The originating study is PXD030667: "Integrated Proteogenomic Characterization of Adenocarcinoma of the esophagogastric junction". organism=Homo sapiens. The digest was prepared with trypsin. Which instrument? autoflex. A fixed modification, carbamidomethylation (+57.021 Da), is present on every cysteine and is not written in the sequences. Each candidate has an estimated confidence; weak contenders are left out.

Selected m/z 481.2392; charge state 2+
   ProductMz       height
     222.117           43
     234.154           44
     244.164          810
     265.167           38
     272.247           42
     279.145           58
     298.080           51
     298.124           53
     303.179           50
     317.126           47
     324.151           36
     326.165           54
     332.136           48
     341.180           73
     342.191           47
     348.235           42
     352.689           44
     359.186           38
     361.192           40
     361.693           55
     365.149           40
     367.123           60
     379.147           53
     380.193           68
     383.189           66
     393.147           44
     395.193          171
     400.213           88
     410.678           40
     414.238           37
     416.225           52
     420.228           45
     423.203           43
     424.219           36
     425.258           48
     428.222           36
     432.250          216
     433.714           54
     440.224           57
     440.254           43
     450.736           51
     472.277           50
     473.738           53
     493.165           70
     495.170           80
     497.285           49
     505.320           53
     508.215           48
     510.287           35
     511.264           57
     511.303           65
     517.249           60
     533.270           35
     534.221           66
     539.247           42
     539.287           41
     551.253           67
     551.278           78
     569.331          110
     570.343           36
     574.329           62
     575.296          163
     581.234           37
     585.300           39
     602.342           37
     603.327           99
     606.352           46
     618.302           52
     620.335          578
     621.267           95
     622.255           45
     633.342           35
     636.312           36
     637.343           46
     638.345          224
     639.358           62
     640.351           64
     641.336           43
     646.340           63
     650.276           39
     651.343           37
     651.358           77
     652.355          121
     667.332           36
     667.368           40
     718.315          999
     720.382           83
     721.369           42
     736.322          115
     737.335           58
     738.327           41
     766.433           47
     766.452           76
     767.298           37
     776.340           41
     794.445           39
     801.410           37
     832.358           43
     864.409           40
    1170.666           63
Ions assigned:
y2	244.164
y3-H2O	341.180
y3	359.186
a3	365.149
b3	393.147
precursor-H3PO4++	432.250
y4	472.277
internal-S[Phospho]PLD	493.165
b5-H3PO4	505.320
y5	569.331
b6-H3PO4	620.335
y6-H3PO4	638.345
b6	718.315
y6	736.322
y7-H3PO4	766.452
y7	864.409
Top candidate: PKS[Phospho]PLDPK
P(correct): 99%
Also possible: none in contention
Modified residues: phosphorylation on S3; Elemental formula: C40H69N10O15P; Monoisotopic mass: 960.4681 Da; Precursor mass error: -4.5 ppm; Bonds covered: 6 of 7; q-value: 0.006; From protein: ZZ-type zinc finger-containing protein 3 (ZZZ3, Q8IYH5); Position in protein: 604-611; Organism: Homo sapiens; Precursor neutral mass: 960.464 Da